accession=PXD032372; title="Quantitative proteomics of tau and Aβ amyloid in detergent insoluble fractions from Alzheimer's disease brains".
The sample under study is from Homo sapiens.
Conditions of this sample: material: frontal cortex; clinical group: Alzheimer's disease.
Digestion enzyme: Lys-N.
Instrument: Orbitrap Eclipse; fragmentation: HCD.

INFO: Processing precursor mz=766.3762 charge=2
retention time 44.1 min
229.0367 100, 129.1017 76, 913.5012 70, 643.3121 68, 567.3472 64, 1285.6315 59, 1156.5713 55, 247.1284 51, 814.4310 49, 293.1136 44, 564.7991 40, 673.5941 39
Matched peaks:
* 247.1284 = y2
* 814.4310 = b7
* 913.5012 = b8
* 1156.5713 = b10
* 1285.6315 = b11
* 643.3121 = b11(2+)
Candidate: KKEAELDVNEELD (90%)
Mods: none | Formula: C64H106N16O27 | Calculated mass: 1530.7413 Da | Cleavages seen: 4 of 12 | From protein: Platelet-activating factor acetylhydrolase IB subunit beta (PAFAH1B1, P43034) | Taxon: Homo sapiens | Measured neutral mass: 1530.738 Da | Residues the ladder does not order: K1-D7, N9-E10, L12-D13